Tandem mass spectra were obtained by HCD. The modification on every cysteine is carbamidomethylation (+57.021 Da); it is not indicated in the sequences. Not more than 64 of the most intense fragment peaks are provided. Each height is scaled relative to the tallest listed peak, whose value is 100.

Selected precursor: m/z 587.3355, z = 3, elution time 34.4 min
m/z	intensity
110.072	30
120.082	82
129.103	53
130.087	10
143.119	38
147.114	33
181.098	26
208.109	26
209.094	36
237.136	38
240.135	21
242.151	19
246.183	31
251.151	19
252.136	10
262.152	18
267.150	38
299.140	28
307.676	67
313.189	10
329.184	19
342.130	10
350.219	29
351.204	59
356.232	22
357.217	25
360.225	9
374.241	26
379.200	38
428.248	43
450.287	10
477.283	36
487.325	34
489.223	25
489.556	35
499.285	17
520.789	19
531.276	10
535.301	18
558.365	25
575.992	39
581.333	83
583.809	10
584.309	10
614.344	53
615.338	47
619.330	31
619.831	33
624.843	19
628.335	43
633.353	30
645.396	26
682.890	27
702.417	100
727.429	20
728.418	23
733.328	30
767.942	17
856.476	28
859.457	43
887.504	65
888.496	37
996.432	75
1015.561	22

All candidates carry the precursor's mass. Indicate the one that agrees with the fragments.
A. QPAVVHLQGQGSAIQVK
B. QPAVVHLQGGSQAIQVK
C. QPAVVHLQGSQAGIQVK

A, peptide QPAVVHLQGQGSAIQVK. Matched b and y ions per candidate: 12 for A, 10 for B and 9 for C.

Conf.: 0.99
Ions assigned: y(7)+ 702.417, parent-H2O+++ 581.333, b(6)-H2O++ 307.676, y(9)+ 887.504, b(6)-H2O+ 614.344, y(1)-H2O+ 129.103, b(8)-H2O++ 428.248, b(13)-H2O++ 628.335, int VH 237.136, b(4)-NH3+ 379.200, b(5)-H2O+ 477.283, b(2)-NH3+ 209.094, y(4)+ 487.325, y(1)+ 147.114, y(2)+ 246.183, y(12)++ 633.353, imm. H 110.072, int VHL 350.219, b(8)-NH3+ 856.476, y(13)++ 682.890, y(6)+ 645.396, b(2)-H2O+ 208.109, y(3)+ 374.241, y(3)-NH3+ 357.217, y(5)+ 558.365, b(7)-NH3+ 728.418, y(10)+ 1015.561, y(3)-H2O+ 356.232, b(7)-H2O+ 727.429, int GSAI 329.184, b(10)-H2O++ 520.789, int LQ 242.151, y(12)-NH3++ 624.843, int HL 251.151, y(15)++ 767.942, y(1)-NH3+ 130.087, int AIQ 313.189